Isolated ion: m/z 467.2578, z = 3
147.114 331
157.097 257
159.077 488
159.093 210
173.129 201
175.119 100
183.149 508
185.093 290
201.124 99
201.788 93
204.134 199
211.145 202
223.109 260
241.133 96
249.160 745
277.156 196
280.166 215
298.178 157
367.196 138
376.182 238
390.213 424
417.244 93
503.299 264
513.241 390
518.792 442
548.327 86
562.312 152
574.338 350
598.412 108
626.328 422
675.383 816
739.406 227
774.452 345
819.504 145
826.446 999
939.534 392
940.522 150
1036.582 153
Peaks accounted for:
y7	826.446
a2	249.160
int. PL-28	183.149
y9^2	518.792
y5	626.328
y8	939.534
y4	513.241
b7	774.452
y1	147.114
int. SP	185.093
int. SP-28	157.097
y3	376.182
y6	739.406
int. SPL-18	280.166
int. PL	211.145
int. LS-28	173.129
b2	277.156
int. SPL	298.178
y9	1036.582
y10^2	562.312
int. LS	201.124
First choice: IYSPLSIIHNDK
Certainty: very strong, 99%
Modified residues: none; Matched intensity: 63%; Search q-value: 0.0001; Observed mass: 1398.752 Da; Order taken from the database: I1-Y2, N10-D11

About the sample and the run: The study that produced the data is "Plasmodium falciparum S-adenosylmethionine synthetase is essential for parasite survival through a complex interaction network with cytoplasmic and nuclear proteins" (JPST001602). The sample: organism: Plasmodium falciparum; strain: NF54; extract: streptavidin pull-down of biotinylated proteins; method: nanoLC-MS/MS Orbitrap Exploris 480 DDA positive mode. Cleavage enzyme: trypsin. Ions fragmented via HCD.